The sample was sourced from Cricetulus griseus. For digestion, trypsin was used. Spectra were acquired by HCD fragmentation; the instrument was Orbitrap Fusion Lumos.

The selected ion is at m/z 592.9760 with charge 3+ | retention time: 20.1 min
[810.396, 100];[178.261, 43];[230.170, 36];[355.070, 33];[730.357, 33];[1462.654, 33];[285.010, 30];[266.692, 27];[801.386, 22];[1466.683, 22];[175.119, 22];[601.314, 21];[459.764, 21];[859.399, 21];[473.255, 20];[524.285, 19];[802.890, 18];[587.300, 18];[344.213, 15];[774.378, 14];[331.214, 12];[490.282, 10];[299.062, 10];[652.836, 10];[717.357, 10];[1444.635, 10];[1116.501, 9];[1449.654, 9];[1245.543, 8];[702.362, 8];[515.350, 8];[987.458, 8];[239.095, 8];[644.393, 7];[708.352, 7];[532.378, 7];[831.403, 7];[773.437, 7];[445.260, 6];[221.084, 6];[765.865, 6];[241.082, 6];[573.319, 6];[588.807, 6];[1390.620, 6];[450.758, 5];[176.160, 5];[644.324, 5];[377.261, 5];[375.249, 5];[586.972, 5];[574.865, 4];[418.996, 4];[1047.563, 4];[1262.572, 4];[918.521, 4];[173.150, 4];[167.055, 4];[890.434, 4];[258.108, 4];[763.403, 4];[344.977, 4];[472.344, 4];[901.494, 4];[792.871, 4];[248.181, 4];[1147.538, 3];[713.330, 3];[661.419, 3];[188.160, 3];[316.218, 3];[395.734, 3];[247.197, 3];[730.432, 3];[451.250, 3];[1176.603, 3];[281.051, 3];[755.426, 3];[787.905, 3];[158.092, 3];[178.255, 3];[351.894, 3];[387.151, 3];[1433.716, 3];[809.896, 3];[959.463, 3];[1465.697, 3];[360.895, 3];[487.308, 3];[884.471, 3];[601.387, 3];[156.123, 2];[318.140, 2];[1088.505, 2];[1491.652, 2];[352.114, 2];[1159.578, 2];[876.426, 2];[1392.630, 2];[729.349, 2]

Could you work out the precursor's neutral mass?
The expression (m/z − 1.00728) × 3 evaluates to 1775.906 Da.

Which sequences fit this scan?
- [+229.1629]-NEQEEQEEK[+229.1629]R (0.99)

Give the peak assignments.
175.119 y_1, 532.378 y_2, 266.692 y_2²⁺, 661.419 y_3, 331.214 y_3²⁺, 395.734 y_4²⁺, 918.521 y_5, 459.764 y_5²⁺, 1047.563 y_6, 524.285 y_6²⁺, 1176.603 y_7, 588.807 y_7²⁺, 652.836 y_8²⁺, 1433.716 y_9, 717.357 y_9²⁺, 344.213 b_1, 473.255 b_2, 601.314 b_3, 730.357 b_4, 859.399 b_5, 987.458 b_6, 1116.501 b_7, 1245.543 b_8, 158.092 y_1-NH3, 515.350 y_2-NH3, 644.393 y_3-NH3, 773.437 y_4-NH3, 901.494 y_5-NH3, 450.758 y_5-H2O²⁺, 451.250 y_5-NH3²⁺, 1159.578 y_7-NH3, 644.324 y_8-NH3²⁺, 708.352 y_9-H2O²⁺, 713.330 b_4-NH3, 316.218 a_1, 445.260 a_2, 573.319 a_3, 702.362 a_4, 831.403 a_5, 959.463 a_6, 1088.505 a_7, 586.972 p-H2O³⁺, 587.300 p-NH3³⁺, 258.108 internal EQ, 387.151 internal EQE, 487.308 internal EK[+229.1629], 230.170 tag ion

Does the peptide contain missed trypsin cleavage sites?
1 missed: after K9.